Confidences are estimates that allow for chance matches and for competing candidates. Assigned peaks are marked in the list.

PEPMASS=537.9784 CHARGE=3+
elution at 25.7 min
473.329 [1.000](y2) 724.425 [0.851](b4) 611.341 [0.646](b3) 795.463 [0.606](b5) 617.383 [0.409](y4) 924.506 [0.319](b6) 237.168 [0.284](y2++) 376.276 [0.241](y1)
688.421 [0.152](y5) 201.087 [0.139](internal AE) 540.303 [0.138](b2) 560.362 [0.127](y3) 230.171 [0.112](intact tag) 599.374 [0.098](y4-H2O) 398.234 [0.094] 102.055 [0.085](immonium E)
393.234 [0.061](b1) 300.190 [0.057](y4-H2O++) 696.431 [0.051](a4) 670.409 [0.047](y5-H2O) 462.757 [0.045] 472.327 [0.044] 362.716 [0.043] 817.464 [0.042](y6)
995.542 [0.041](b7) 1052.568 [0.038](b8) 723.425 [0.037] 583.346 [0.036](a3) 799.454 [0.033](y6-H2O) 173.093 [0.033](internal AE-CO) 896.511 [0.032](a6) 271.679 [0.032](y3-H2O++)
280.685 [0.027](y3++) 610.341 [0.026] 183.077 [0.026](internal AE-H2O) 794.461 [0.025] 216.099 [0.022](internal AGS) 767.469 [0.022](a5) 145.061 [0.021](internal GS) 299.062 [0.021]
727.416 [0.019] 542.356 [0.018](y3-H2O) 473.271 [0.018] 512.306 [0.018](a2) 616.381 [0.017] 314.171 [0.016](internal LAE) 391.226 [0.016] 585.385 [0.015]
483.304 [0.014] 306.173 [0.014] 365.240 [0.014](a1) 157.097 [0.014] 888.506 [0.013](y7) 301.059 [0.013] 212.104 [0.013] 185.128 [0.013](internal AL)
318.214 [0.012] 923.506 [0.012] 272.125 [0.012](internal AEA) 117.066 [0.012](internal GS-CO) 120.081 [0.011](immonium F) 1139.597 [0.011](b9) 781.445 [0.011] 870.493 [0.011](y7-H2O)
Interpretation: (+229.16)-YFALAEAGSPK(+229.16)
Conf.: very high
Not ruled out: -
Modified residues: a TMT 6/10/11-plex tag on the N-terminus and a TMT 6/10/11-plex tag on K11
Monoisotopic mass: 1610.9074 Da
Precursor error: +3.7 ppm
Explained intensity: 92%
Cleavages seen: 10 of 10
Neutral mass: 1610.913 Da
Order not fixed by the main ion series: none

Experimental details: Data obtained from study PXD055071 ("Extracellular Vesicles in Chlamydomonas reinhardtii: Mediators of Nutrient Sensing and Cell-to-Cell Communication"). Taxonomy: Chlamydomonas reinhardtii. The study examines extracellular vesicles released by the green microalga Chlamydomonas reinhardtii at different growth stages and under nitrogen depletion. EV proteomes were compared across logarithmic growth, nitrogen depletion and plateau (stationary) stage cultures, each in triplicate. Conditions of this sample: material: extracellular vesicles from culture medium. enzyme=trypsin. MS/MS on Orbitrap Fusion, fragmentation by HCD.